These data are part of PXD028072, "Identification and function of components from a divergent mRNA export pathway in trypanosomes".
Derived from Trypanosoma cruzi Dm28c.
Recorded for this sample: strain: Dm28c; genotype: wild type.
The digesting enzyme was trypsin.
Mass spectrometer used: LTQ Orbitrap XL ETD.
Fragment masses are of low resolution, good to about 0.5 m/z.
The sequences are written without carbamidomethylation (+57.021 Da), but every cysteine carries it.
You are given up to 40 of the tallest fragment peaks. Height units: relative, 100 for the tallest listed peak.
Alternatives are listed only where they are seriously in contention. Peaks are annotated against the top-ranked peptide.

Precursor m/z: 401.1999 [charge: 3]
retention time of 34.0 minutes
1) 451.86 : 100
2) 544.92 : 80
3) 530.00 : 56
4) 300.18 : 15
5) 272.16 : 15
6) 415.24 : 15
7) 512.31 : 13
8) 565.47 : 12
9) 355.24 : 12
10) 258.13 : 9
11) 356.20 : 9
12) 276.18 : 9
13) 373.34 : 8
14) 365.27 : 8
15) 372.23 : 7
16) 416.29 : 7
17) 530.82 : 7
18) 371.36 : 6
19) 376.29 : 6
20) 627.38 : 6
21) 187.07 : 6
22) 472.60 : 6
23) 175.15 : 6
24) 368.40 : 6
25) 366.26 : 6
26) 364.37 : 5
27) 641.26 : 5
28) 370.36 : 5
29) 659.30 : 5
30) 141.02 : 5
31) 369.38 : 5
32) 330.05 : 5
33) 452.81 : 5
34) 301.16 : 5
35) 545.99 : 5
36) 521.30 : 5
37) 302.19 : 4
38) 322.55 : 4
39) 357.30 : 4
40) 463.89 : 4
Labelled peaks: 276.18 [y2 +EK], 451.86 [y7²⁺], 544.92 [y8²⁺ +W], 300.18 [b2 +LW], 415.24 [b3 +D], 512.31 [b4 +P], 641.26 [b5 +E], 463.89 [b7²⁺ +RE], 258.13 [y2-H2O], 272.16 [a2 or y4-H2O²⁺]
ID: LWDPEREEK
Estimated confidence: high, 99%
Mods: none | Theoretical neutral mass: 1200.5775 Da | Cleavages seen: 6 of 8 | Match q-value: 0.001 | Protein's organism: Trypanosoma cruzi | Observed mass: 1200.578 Da | Stretches of unproven order: R6-E7, E8-K9